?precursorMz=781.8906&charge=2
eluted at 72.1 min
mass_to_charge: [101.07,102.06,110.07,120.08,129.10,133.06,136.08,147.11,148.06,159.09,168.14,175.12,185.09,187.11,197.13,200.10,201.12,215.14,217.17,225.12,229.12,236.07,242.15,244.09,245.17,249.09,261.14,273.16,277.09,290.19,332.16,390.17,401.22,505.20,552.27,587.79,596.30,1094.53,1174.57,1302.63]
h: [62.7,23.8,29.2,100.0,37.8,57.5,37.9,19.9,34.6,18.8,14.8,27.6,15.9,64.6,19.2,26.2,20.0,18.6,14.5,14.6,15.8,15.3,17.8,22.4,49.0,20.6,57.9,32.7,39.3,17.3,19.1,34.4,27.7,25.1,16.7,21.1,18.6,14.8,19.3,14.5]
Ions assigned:
mz,ion
148.06,y1 +E
261.14,y2 +I
277.09,b2 +M(ox)E
390.17,b3 +I
505.20,b4 +D
552.27,b9++
1174.57,b10 +A
587.79,b10++
1302.63,b11 +Q
249.09,a2
101.07,imm Q
102.06,imm E
Ranked matches:
  M(ox)EIDLKDLEAQIE (99%)
Chemical formula: C66H111N15O26S
Mass error: +7.7 ppm
Intensity explained: 32%
Source protein: Myosin-10 (MYH10, P35580)
Protein positions: 1622-1634
Taxon: Homo sapiens
Precursor neutral mass: 1561.767 Da
Peptide ends: one end was not made by the enzyme
Residues the ladder does not order: M1-E2, L5-E9

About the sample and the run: The specimen is from Homo sapiens. Recorded for this sample: strain: SK-MEL-103; material: cells; treatment: bait: FLAG-S-NRAS Q61R; extract: tandem affinity purification (anti-FLAG then S-protein). Proteins were proteolysed with trypsin. How were the spectra acquired? On Q Exactive, using HCD.